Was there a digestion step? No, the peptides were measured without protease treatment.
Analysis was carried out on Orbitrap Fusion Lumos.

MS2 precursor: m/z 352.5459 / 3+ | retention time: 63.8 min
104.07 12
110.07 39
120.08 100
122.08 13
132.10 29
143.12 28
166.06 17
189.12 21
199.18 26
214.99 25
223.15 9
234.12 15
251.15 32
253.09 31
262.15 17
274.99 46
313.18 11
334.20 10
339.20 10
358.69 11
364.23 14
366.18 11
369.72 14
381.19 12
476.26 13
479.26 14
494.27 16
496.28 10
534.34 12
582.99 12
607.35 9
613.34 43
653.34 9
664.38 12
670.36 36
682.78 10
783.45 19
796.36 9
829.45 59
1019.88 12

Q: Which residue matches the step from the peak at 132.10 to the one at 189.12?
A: The peaks are 57.02 apart, matching glycine (G) with residue mass 57.02.

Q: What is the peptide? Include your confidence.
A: {"LLHDKLFGL": "99%"}

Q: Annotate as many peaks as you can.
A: 120.08 [immonium F], 829.45 [y7], 110.07 [immonium H], 132.10 [y1], 199.18 [a2], 189.12 [y2], 494.27 [int(LHDK)], 364.23 [b3], 479.26 [b4], 381.19 [int(HDK)], 366.18 [int(LHD)], 607.35 [b5]

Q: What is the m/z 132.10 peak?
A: The peak at m/z 132.10 belongs to y1, i.e. the last residue (L), charge 1+.